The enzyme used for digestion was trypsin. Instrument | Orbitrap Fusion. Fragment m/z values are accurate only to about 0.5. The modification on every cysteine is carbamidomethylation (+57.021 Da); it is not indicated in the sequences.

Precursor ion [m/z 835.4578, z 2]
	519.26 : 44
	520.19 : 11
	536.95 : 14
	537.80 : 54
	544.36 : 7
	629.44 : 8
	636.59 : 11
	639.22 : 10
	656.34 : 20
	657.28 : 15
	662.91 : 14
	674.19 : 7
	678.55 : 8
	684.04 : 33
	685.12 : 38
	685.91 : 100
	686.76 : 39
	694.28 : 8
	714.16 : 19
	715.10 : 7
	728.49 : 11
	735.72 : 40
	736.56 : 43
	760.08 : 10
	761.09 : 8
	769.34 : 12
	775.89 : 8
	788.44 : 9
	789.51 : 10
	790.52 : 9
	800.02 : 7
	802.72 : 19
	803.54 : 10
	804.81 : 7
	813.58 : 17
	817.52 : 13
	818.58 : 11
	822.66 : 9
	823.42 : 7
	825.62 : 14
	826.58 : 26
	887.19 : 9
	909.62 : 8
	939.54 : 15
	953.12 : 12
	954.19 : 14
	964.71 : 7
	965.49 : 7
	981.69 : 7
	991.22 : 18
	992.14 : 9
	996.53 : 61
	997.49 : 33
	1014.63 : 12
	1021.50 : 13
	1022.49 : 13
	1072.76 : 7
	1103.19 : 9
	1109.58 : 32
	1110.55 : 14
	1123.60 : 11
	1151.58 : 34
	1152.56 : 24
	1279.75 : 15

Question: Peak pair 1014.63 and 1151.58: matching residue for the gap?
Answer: Spacing 136.95 -> histidine (H), residue mass 137.06.

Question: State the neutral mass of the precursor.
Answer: Multiplying (m/z − 1.00728) by 2 gives a neutral mass of 1668.901 Da.

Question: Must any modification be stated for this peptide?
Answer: No, none.

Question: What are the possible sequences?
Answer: NEFGLLGVALHPQFK - confident

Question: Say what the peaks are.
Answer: 519.26 [y4], 520.19 [y4 iso1], 544.36 [b5-NH3], 656.34 [y5 or b6-H2O], 674.19 [b6], 769.34 [y6], 826.58 [precursor-H2O(2+)], 939.54 [y8], 996.53 [y9], 997.49 [y9 iso1], 1014.63 [b10], 1109.58 [y10], 1110.55 [y10 iso1], 1123.60 [a11], 1151.58 [b11], 1152.56 [b11 iso1], 1279.75 [y12]

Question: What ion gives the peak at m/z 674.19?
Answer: mz=674.19; ion=b6; description=the first 6 residues (NEFGLL), charge 1+

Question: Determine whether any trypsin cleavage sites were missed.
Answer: No missed sites.

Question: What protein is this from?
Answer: Glucose/Sorbosone dehydrogenase domain-containing protein (KP509_27G037200, A0A8T2RI07), residues 270 to 284.

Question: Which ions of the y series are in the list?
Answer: y4, y6, y8, y9, y10 and y12.